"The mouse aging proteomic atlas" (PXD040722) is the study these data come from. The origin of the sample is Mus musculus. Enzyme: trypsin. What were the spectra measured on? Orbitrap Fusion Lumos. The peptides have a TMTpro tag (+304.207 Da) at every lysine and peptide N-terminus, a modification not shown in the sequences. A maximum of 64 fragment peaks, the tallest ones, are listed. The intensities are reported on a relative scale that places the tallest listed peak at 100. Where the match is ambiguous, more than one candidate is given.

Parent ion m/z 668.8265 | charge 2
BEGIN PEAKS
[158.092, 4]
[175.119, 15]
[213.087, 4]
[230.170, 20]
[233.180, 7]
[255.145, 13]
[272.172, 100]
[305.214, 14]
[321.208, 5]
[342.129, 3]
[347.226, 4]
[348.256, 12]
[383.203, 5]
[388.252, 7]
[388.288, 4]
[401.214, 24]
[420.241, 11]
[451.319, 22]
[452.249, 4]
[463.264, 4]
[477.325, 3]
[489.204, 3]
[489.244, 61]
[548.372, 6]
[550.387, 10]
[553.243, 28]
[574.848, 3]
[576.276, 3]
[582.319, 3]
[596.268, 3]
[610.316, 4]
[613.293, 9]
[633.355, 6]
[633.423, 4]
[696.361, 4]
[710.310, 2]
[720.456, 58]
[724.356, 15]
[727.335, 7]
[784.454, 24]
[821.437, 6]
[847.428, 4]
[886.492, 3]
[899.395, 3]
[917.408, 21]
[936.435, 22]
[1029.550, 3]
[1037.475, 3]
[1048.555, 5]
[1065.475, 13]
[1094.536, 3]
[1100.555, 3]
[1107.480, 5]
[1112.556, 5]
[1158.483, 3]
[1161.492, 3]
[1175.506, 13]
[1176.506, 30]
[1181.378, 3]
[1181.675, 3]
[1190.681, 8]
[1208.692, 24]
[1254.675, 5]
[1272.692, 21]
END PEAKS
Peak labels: 158.09 (y1-NH3+); 175.12 (y1+); 255.15 (y2-NH3+); 272.17 (y2+); 305.21 (tag ion); 342.13 (int(PDE)); 383.20 (y3-H2O+); 401.21 (y3+); 420.24 (b1+); 582.32 (a2+); 596.27 (y5-NH3+); 610.32 (b2+); 613.29 (y5+); 696.36 (a3+); 710.31 (y6-NH3+); 724.36 (b3+); 727.34 (y6+); 899.40 (y7-H2O+); 917.41 (y7+); 936.44 (b5+); 1065.48 (b6+)
First choice: DW[Trp->Kynurenin]NPDEPR (confidence 90%)
PTMs: oxidation to kynurenine on W2 | Precursor mass error: +0.3 ppm | Explained intensity: 40% | Bond coverage: 6 of 7 | Order taken from the database: P4-D5